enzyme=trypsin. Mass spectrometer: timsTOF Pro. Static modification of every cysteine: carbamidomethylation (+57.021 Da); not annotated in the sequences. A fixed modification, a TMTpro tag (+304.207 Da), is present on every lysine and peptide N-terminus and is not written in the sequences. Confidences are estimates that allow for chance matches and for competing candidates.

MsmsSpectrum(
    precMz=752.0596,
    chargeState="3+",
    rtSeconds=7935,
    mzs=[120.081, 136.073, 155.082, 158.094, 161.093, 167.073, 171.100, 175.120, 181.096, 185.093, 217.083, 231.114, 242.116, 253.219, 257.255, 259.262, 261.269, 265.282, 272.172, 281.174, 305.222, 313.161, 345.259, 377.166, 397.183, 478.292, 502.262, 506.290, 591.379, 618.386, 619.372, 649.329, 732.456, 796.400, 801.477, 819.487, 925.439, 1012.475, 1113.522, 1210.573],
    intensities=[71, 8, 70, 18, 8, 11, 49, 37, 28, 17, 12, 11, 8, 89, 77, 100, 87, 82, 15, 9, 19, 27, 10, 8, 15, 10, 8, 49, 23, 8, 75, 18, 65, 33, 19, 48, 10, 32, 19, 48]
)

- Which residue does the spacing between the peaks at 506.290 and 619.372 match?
  The match is leucine or isoleucine (L/I): gap 113.082, residue mass 113.084.

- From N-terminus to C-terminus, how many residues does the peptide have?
  Residues: 18.

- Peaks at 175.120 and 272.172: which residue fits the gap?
  gap=97.052; residue=proline (P); residue mass=97.053

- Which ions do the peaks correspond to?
  120.081 (immonium F), 155.082 (int PG), 158.094 (y1-NH3), 175.120 (y1), 185.093 (int SP), 217.083 (int SE), 272.172 (y2), 478.292 (a2), 502.262 (y4), 506.290 (b2), 591.379 (a3), 619.372 (b3), 649.329 (y5), 732.456 (b4), 796.400 (y6), 801.477 (b5-H2O), 819.487 (b5), 925.439 (y7), 1012.475 (y8), 1113.522 (y9), 1210.573 (y10)

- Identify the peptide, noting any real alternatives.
  NSLLSPGAPTSEFFTEPR (secure, 99%)

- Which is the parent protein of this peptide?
  3'-5' exoribonuclease HELZ2 (Helz2, A0A9J7G412), residues 1125 to 1142; it is shared, with other genes numbering 3.

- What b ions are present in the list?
  b2, b3, b4 and b5.

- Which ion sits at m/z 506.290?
  The ion b2 gives the peak at m/z 506.290; it corresponds to the first 2 residues (NS), charge 1+.

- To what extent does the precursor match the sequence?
  That is an error of -1.4 ppm, since the calculated m/z is 752.0607.